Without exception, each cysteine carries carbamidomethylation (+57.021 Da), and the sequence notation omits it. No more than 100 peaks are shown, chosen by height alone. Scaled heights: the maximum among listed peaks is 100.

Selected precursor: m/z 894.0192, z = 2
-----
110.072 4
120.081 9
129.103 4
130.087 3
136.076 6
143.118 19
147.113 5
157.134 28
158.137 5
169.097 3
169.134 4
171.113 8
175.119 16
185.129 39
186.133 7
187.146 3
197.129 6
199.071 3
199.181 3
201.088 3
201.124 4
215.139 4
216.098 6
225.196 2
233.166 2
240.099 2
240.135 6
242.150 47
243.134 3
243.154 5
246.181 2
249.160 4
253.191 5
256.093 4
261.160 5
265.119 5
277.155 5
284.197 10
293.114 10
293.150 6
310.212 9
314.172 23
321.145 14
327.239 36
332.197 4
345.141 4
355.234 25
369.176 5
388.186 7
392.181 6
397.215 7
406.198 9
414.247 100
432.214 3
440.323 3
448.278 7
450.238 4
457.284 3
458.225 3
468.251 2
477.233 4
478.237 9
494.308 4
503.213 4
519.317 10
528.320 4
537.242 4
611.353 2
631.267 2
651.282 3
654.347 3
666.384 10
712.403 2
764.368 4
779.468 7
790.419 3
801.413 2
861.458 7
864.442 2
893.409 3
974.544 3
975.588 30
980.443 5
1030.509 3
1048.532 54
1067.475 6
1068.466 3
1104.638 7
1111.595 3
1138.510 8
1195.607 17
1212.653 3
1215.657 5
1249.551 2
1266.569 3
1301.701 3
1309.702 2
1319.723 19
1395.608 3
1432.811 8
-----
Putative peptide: ALGIISQEPVLFATTVK
Certainty: 99%
Calculated mass: 1786.0240 Da | Intensity explained: 41% | Backbone bonds with an ion: 12 of 16 | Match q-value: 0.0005
Peak labels:
  120.08 immonium F
  129.10 y1-H2O
  130.09 y1-NH3
  147.11 y1
  157.13 a2
  158.14 a2 isotope
  185.13 b2
  186.13 b2 isotope
  242.15 b3
  243.15 b3 isotope
  246.18 y2
  284.20 internal-LGI
  310.21 internal-PVL
  327.24 a4
  332.20 internal-LFA
  345.14 internal-SQE
  355.23 b4
  448.28 y4
  457.28 internal-PVLF
  458.23 internal-ISQE
  519.32 y5
  528.32 internal-PVLFA
  666.38 y6
  779.47 y7
  975.59 y9
  1104.64 y10
  1215.66 y11-NH3
  1301.70 y12-H2O
  1319.72 y12
  1432.81 y13

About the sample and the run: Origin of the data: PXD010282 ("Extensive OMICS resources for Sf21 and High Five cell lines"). The study covers Spodoptera frugiperda and Trichoplusia ni. Conditions of this sample: strain: Sf21; material: cells; extract: tryptic peptides, high pH reversed-phase prefractionated; method: MaxQuant Andromeda peak list, HCD FTMS. Enzyme used for proteolysis: trypsin. Fragments with a clear isotope pattern were recalculated as singly charged ions.